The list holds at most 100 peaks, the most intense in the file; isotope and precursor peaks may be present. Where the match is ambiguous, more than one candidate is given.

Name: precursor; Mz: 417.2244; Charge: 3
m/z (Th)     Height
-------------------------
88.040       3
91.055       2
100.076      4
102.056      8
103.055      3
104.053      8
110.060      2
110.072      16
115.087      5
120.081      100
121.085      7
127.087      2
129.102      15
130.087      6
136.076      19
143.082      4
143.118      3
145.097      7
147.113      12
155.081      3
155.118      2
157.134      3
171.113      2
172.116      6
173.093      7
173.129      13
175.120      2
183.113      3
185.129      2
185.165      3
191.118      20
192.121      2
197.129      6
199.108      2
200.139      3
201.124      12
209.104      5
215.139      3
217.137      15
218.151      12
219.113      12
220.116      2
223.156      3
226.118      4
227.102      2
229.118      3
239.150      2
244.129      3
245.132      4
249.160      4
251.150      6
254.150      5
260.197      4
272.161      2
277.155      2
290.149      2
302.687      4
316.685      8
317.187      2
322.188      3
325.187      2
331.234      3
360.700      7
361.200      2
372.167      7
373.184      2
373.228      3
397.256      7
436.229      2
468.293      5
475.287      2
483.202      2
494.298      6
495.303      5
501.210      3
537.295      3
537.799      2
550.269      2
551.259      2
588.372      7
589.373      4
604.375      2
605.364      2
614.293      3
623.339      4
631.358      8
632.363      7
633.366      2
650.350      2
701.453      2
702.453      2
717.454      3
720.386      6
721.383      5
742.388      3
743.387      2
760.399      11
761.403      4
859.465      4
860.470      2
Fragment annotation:
m/z 147.113: y1+
m/z 260.197: y2+
m/z 397.256: y3+
m/z 468.293: y4+
m/z 631.358: y5+
m/z 760.399: y6+
m/z 859.465: y7+
m/z 219.113: b2+
m/z 290.149: b3+
m/z 129.102: y1-H2O+
m/z 130.087: y1-NH3+
m/z 742.388: y6-H2O+
m/z 373.184: b4-H2O+
m/z 191.118: a2+
m/z 115.087: internal-AA-CO
m/z 143.082: internal-AA
m/z 145.097: internal-AT-CO
m/z 155.081: internal-AT-H2O
m/z 173.093: internal-AT
m/z 173.129: internal-TV-CO
m/z 183.113: internal-TV-H2O
m/z 201.124: internal-TV
m/z 209.104: internal-AH
m/z 223.156: internal-HL-CO
m/z 226.118: internal-AAT-H2O
m/z 229.118: internal-VE
m/z 244.129: internal-AAT
m/z 251.150: internal-HL
m/z 254.150: internal-ATV-H2O
m/z 272.161: internal-ATV
m/z 322.188: internal-AHL
m/z 372.167: internal-YAH
m/z 501.210: internal-EYAH
m/z 102.056: imm(E)
m/z 110.072: imm(H)
m/z 120.081: imm(F)
m/z 136.076: imm(Y)
m/z 121.085: imm(F) isotope
m/z 192.121: a2+ isotope
m/z 220.116: b2+ isotope
m/z 632.363: y5+ isotope
m/z 633.366: y5+ 2nd isotope
m/z 743.387: y6-H2O+ isotope
m/z 761.403: y6+ isotope
m/z 860.470: y7+ isotope
Rank 1: FAATVEYAHLK (99%)
Modifications: none; Elemental formula: C59H88N14O16; Calculated monoisotopic mass: 1248.6503 Da; Precursor error: +0.9 ppm; Share of listed intensity explained: 66%; Cleavages seen: 9 of 10; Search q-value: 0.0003; Neutral mass: 1248.651 Da; Order not fixed by the main ion series: F1-A2

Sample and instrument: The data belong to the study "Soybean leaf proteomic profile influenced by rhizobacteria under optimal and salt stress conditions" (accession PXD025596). Source organism: Glycine max. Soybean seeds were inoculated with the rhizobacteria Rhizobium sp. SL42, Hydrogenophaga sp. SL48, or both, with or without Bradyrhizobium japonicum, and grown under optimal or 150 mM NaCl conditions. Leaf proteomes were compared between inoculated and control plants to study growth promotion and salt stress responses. Leaf protein extracted with a plant total protein kit after methanol/acetone washes, tryptic digestion, shotgun LC-MS/MS on Orbitrap, Mascot search against soybean RefSeq. Proteolytic enzyme: trypsin. Mass spectrometer used: Q Exactive HF.